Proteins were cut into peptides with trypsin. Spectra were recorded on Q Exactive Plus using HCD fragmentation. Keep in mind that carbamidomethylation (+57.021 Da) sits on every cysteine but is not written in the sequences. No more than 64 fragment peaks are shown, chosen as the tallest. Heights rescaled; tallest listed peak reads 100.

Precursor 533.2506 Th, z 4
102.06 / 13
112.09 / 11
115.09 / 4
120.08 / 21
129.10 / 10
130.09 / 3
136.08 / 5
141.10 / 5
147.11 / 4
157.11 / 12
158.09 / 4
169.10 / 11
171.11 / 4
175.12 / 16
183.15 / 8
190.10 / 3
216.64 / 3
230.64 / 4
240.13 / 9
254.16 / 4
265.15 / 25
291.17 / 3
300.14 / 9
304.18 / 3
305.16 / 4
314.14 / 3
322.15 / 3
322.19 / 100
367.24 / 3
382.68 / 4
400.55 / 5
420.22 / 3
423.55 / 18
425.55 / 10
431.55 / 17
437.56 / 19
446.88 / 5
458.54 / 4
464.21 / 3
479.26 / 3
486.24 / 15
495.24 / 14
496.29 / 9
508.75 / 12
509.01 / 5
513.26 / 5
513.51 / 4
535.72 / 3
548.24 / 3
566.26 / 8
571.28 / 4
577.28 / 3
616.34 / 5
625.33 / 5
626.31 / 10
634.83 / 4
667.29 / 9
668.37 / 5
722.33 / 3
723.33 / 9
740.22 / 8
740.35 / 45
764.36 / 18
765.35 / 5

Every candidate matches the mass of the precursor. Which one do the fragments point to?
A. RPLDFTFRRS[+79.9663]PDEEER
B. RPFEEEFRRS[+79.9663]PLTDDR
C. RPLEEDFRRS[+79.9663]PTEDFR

Choice C (RPLEEDFRRS[+79.9663]PTEDFR).

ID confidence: 0.99
Annotation:
mz,ion
102.06,imm E
112.09,imm R-NH3
120.08,imm F
157.11,y1-H2O
158.09,y1-NH3
175.12,y1
240.13,b4-NH3++
254.16,b2
304.18,y2-H2O
305.16,y2-NH3
322.19,y2
367.24,b3
382.68,y6++
400.55,b9+++
464.21,y10+++
479.26,b4-NH3
495.24,y8-H3PO4++
496.29,b4
508.75,precursor-H3PO4++++
513.26,b8-H2O++
535.72,y8-NH3++
548.24,y4-H2O
566.26,y4
625.33,b5
634.83,b10-H3PO4++
667.29,y5
722.33,b6-H2O
723.33,b6-NH3
740.35,b6
764.36,y6